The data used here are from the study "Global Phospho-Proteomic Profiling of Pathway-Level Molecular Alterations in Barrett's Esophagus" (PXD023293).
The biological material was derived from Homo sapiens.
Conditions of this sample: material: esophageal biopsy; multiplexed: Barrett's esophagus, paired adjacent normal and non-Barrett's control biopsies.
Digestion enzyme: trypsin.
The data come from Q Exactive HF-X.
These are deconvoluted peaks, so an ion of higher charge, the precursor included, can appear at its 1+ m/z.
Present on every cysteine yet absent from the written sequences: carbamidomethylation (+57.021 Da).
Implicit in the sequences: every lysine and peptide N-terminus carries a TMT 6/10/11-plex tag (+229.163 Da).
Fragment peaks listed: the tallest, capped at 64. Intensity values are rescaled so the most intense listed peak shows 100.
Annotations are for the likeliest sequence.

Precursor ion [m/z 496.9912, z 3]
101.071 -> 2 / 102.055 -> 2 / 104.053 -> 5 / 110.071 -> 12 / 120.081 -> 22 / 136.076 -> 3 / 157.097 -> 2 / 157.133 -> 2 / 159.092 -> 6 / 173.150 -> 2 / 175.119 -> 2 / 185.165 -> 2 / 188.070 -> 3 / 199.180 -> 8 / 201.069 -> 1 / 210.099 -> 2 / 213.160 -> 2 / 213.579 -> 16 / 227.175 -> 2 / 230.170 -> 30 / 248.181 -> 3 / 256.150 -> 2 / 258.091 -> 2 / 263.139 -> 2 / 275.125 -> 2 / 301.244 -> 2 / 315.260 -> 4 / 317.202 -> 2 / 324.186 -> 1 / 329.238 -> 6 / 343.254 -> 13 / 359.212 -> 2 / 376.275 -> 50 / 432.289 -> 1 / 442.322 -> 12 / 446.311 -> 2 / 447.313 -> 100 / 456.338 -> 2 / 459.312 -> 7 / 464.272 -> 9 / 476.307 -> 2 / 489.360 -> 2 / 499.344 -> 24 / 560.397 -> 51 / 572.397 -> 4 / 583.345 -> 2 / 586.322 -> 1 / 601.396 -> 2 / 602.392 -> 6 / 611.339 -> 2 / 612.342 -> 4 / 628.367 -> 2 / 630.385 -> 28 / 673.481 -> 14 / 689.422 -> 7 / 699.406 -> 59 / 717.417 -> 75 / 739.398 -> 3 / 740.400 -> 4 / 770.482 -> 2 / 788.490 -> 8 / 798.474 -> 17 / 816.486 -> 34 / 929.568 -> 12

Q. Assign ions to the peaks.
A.
104.053	imm(M)
157.097	internal VG
185.165	internal VL-CO
199.180	internal LL-CO
213.160	internal VL
227.175	internal LL
230.170	whole tag
315.260	a1
343.254	b1
376.275	y1
442.322	b2
447.313	y2
499.344	b3
560.397	y3
602.392	a4
630.385	b4
673.481	y4
689.422	a5
699.406	b5-H2O
717.417	b5
788.490	a6
798.474	b6-H2O
816.486	b6
929.568	b7

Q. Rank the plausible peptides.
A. LVGMSVLLAK 0.99

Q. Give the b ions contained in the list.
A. b1, b2, b3, b4, b5, b6 and b7.

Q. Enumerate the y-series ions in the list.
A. y1, y2, y3 and y4.

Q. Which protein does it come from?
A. Vacuolar protein-sorting-associated protein 36 (VPS36, Q86VN1), residues 345 to 354.

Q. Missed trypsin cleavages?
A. None.